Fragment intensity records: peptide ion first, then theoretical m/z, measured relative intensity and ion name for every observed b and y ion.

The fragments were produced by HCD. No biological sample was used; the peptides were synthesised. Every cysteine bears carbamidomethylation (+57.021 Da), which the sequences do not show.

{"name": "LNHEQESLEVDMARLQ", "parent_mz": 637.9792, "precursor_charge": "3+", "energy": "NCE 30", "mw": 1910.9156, "mz": [147.076, 228.134, 260.160, 309.673, 365.193, 376.172, 416.262, 416.721, 419.688, 476.230, 487.299, 494.236, 540.751, 618.339, 622.294, 647.799, 733.366, 751.337, 826.888, 832.435, 838.369, 951.453, 961.477, 1074.561, 1080.496], "intensity": [31, 2, 6, 3, 4, 2, 12, 2, 9, 8, 34, 7, 12, 44, 9, 3, 100, 15, 5, 48, 28, 13, 22, 2, 26], "ion": ["y1", "b2", "y2", "y5^2", "b3", "b6^2", "y3", "y7^2", "b7^2", "b8^2", "y4", "b4", "b9^2", "y5", "b5", "b11^2", "y6", "b6", "b14^2", "y7", "b7", "b8", "y8", "y9", "b9"]}

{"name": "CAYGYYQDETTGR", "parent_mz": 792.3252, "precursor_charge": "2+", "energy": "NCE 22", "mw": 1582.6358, "mz": [175.119, 232.075, 232.140, 333.188, 395.138, 434.236, 452.160, 563.278, 566.749, 595.260, 615.223, 676.791, 678.305, 712.310, 778.286, 806.364, 906.345, 969.427, 1021.372, 1132.491, 1150.415, 1189.512, 1251.462, 1352.575, 1423.612], "intensity": [3, 76, 11, 13, 74, 16, 30, 13, 3, 2, 39, 71, 31, 6, 17, 45, 9, 100, 5, 35, 5, 100, 3, 62, 3], "ion": ["y1", "b2", "y2", "y3", "b3", "y4", "b4", "y5", "y9^2", "y10^2", "b5", "y11^2", "y6", "y12^2", "b6", "y7", "b7", "y8", "b8", "y9", "b9", "y10", "b10", "y11", "y12"]}

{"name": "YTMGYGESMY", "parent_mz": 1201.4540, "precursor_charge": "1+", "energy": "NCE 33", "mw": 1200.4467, "mz": [182.081, 265.118, 313.122, 396.159, 400.154, 453.180, 616.244, 673.265, 749.281, 802.308, 889.340], "intensity": [32, 100, 55, 17, 15, 92, 18, 15, 8, 8, 7], "ion": ["y1", "b2", "y2", "b3", "y3", "b4", "b5", "b6", "y6", "b7", "b8"]}

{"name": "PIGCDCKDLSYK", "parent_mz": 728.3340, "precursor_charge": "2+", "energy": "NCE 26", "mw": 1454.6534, "mz": [147.113, 211.144, 268.166, 310.176, 397.208, 428.196, 510.292, 543.223, 594.755, 623.266, 625.319, 655.281, 679.808, 753.414, 831.349, 913.445, 946.376, 1028.472, 1059.460, 1146.492, 1188.502, 1245.524, 1309.555, 1358.608], "intensity": [17, 21, 7, 18, 14, 7, 30, 18, 3, 100, 7, 6, 46, 3, 6, 20, 26, 12, 14, 11, 5, 64, 10, 3], "ion": ["y1", "b2", "b3", "y2", "y3", "b4", "y4", "b5", "y9^2", "y10^2", "y5", "b11^2", "y11^2", "y6", "b7", "y7", "b8", "y8", "b9", "b10", "y9", "y10", "b11", "y11"]}

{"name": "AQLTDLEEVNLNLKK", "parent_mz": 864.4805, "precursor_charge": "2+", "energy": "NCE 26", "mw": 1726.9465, "mz": [147.113, 200.103, 275.208, 313.187, 388.292, 414.235, 502.335, 529.262, 600.353, 615.419, 642.346, 657.867, 708.391, 729.462, 764.933, 771.388, 828.530, 828.962, 900.431, 957.573, 999.499, 1086.615, 1113.542, 1199.699, 1226.626, 1314.726, 1415.774, 1453.753, 1528.858], "intensity": [9, 100, 13, 37, 10, 17, 22, 19, 1, 7, 15, 8, 34, 34, 71, 19, 27, 9, 9, 40, 7, 59, 4, 31, 5, 39, 48, 5, 23], "ion": ["y1", "b2", "y2", "b3", "y3", "b4", "y4", "b5", "y10^2", "y5", "b6", "y11^2", "y12^2", "y6", "y13^2", "b7", "y7", "y14^2", "b8", "y8", "b9", "y9", "b10", "y10", "b11", "y11", "y12", "b13", "y13"]}

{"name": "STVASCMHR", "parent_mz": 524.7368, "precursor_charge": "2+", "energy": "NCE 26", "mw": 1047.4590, "mz": [175.119, 189.087, 288.155, 312.178, 345.644, 359.193, 381.163, 430.697, 443.218, 481.221, 603.249, 690.281, 761.318, 860.387, 874.355], "intensity": [12, 23, 16, 7, 5, 7, 20, 52, 6, 10, 17, 65, 100, 39, 3], "ion": ["y1", "b2", "b3", "y2", "y5^2", "b4", "y6^2", "y7^2", "y3", "y8^2", "y4", "y5", "y6", "y7", "b8"]}

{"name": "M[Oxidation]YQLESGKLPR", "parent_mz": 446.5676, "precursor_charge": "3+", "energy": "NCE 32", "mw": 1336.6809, "mz": [175.119, 193.132, 257.179, 272.172, 285.690, 311.106, 329.206, 385.256, 393.727, 439.165, 450.269, 513.351, 514.298, 552.249, 570.372, 595.830, 657.404, 786.447, 899.531], "intensity": [24, 1, 10, 100, 17, 10, 84, 99, 29, 17, 44, 21, 14, 3, 47, 13, 84, 52, 29], "ion": ["y1", "y3^2", "y4^2", "y2", "y5^2", "b2", "y6^2", "y3", "y7^2", "b3", "y8^2", "y4", "y9^2", "b4", "y5", "y10^2", "y6", "y7", "y8"]}

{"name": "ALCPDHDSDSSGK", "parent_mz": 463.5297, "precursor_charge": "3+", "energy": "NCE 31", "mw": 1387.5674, "mz": [147.113, 185.128, 204.134, 291.166, 345.159, 378.198, 416.675, 474.189, 493.225, 522.715, 580.257, 602.730, 659.272, 695.284, 832.343, 947.370, 1044.423], "intensity": [19, 31, 33, 15, 6, 48, 47, 30, 6, 95, 29, 100, 3, 34, 34, 29, 15], "ion": ["y1", "b2", "y2", "y3", "b3", "y4", "y8^2", "y9^2", "y5", "y10^2", "y6", "y11^2", "y12^2", "y7", "y8", "y9", "y10"]}

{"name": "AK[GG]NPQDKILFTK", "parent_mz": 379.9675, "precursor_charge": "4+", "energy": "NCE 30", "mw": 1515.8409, "mz": [147.113, 248.160, 254.660, 314.182, 363.882, 375.250, 395.229, 428.225, 432.763, 496.792, 508.313, 545.319, 602.340, 621.397, 749.492, 864.519, 992.578, 1089.630], "intensity": [49, 64, 4, 31, 32, 3, 78, 26, 12, 7, 54, 100, 9, 23, 7, 17, 6, 5], "ion": ["y1", "y2", "y4^2", "b2", "y9^3", "y6^2", "y3", "b3", "y7^2", "y8^2", "y4", "y9^2", "y10^2", "y5", "y6", "y7", "y8", "y9"]}

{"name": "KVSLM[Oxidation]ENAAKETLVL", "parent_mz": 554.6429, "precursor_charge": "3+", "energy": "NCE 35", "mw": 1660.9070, "mz": [132.102, 228.171, 231.170, 315.203, 428.287, 445.226, 575.322, 609.313, 659.837, 704.365, 716.379, 773.477, 818.408, 889.445, 960.482, 1088.577, 1217.620], "intensity": [100, 12, 24, 5, 7, 5, 6, 18, 27, 9, 14, 3, 8, 12, 35, 8, 3], "ion": ["y1", "b2", "y2", "b3", "b4", "b8^2", "b5", "b11^2", "b12^2", "b6", "b13^2", "y7", "b7", "b8", "b9", "b10", "b11"]}

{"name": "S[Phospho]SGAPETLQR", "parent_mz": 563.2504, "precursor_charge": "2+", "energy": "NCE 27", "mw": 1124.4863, "mz": [175.119, 255.038, 303.178, 312.059, 372.206, 383.096, 407.725, 416.262, 517.309, 646.352, 743.405, 814.442, 871.463, 958.495], "intensity": [3, 10, 2, 21, 34, 5, 20, 2, 6, 5, 100, 27, 6, 2], "ion": ["y1", "b2", "y2", "b3", "y6^2", "b4", "y7^2", "y3", "y4", "y5", "y6", "y7", "y8", "y9"]}

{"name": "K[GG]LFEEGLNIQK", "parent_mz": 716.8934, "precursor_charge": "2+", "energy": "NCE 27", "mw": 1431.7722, "mz": [147.113, 275.171, 356.229, 388.255, 502.298, 503.298, 523.269, 579.811, 615.382, 632.340, 643.841, 672.404, 761.383, 801.446, 818.404, 930.489, 931.488, 1045.531, 1077.557, 1158.615, 1190.642, 1286.674], "intensity": [11, 16, 39, 8, 12, 29, 3, 2, 3, 10, 2, 24, 11, 22, 3, 33, 18, 11, 100, 12, 15, 6], "ion": ["y1", "y2", "b2", "y3", "y4", "b3", "b8^2", "b9^2", "y5", "b4", "b10^2", "y6", "b5", "y7", "b6", "y8", "b7", "b8", "y9", "b9", "y10", "b10"]}

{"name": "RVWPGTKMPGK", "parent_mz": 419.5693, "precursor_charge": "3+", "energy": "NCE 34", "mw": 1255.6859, "mz": [147.113, 204.134, 221.632, 256.177, 301.187, 408.226, 432.228, 442.256, 478.760, 560.323, 596.330, 661.370, 697.378, 718.392, 815.444, 825.473], "intensity": [100, 27, 11, 22, 93, 9, 28, 84, 10, 12, 26, 6, 19, 14, 8, 9], "ion": ["y1", "y2", "b3^2", "b2", "y3", "y8^2", "y4", "b3", "b8^2", "y5", "b5", "y6", "b6", "y7", "y8", "b7"]}